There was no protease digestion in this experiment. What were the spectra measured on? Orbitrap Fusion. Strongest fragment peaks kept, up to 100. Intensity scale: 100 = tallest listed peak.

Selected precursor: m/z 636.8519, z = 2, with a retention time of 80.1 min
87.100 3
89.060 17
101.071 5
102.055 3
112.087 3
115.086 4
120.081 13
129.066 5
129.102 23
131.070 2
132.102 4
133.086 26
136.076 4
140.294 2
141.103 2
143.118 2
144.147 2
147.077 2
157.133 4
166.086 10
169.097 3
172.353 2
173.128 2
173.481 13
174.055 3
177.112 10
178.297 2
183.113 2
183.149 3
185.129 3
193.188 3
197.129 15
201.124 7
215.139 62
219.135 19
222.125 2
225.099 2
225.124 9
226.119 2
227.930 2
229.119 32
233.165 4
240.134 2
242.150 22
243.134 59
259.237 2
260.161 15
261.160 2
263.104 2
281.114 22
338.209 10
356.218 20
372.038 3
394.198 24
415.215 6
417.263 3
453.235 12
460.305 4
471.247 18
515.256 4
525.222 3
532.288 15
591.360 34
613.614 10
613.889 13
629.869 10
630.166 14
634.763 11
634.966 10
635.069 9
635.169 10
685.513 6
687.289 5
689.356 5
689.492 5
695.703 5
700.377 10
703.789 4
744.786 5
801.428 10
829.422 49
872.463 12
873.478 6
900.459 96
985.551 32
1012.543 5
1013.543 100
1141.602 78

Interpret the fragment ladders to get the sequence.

With a charge of 2+, the precursor at m/z 636.8519 amounts to 1271.689 Da as a neutral molecule.

y ladder (C-terminus first), start = water + proton (19.018):
y1 132.102: +113.084 = L/I
y2 260.161: +128.059 = Q
y ion 1012.543: +752.382 = residues not identified by this step
Subtract the last y ion from the whole peptide (MH+): 260.15 = possibly F + L/I

b series, N-terminal end first, starting from the mass of a proton (1.007):
b2 261.160: +260.153 = possibly F + L/I
b3 417.263: +156.103 = R
b4 532.288: +115.025 = D
b6 700.377: +168.089 = possibly A + P
b7 829.422: +129.045 = E
b8 900.459: +71.037 = A
b9 1013.543: +113.084 = L/I
b10 1141.602: +128.059 = Q
Difference between MH+ less water and the last b ion: 113.08 = L/I

So far the sequence reads [260.153 Da]RD[168.089 Da]EALQL, with masses in place of the unread parts. L stands for leucine or isoleucine, which have the same mass.

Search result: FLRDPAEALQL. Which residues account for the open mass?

Gap 260.153 -> FL (260.152)
Gap 168.089 -> PA (168.090)
Total: 1271.687 Da calculated, 1271.689 Da from the precursor.

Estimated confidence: 99%
Assigned peaks:
101.071 → imm. Q
102.055 → imm. E
112.087 → imm. R-NH3
120.081 → imm. F
132.102 → y1
141.103 → int PA-CO
157.133 → int AL-CO
169.097 → int PA
185.129 → int AL
233.165 → a2
242.150 → y2-H2O
243.134 → y2-NH3
260.161 → y2
261.160 → b2
356.218 → y3-NH3
415.215 → b7²⁺
417.263 → b3
532.288 → b4
700.377 → b6
801.428 → a7
829.422 → b7
872.463 → a8
900.459 → b8
985.551 → a9
1012.543 → y9
1013.543 → b9
1141.602 → b10